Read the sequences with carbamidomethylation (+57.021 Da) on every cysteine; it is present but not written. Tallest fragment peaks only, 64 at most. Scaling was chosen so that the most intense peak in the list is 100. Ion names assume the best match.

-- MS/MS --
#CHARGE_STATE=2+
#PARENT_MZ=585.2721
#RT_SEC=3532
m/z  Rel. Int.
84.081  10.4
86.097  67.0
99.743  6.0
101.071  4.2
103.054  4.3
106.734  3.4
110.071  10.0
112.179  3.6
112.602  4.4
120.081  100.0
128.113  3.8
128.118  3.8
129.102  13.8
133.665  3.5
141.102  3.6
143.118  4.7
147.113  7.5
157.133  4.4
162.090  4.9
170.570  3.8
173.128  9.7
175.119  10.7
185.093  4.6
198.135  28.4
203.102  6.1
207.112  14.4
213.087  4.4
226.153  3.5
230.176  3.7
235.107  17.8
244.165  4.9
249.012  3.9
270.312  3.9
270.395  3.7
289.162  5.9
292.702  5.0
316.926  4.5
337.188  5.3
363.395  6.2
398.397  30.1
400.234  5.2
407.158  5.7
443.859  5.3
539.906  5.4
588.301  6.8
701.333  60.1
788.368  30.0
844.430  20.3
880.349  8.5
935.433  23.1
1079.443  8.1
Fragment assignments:
175.119	y1 +R
289.162	y2 +N
701.333	y5 +PWE
788.368	y6 +S
935.433	y7 +F
235.107	b2 +FS
207.112	a2
185.093	SP internal
120.081	Imm-F
Sequences that fit: {"FSFSPWENR": "secure, 99%"}
Modifications: none | Calculated mass: 1168.5302 Da | Matched intensity: 43% | Bonds covered: 5 of 8 | Source protein: Chitinase domain-containing protein 1 (A0A3Q0KPD1)

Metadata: Sampled organism(s): Schistosoma mansoni. Sample conditions: material: esophageal fragment of adult worm; time: adult, 45 days after mouse infection. The peptides result from digestion with trypsin. MS used: Q Exactive HF.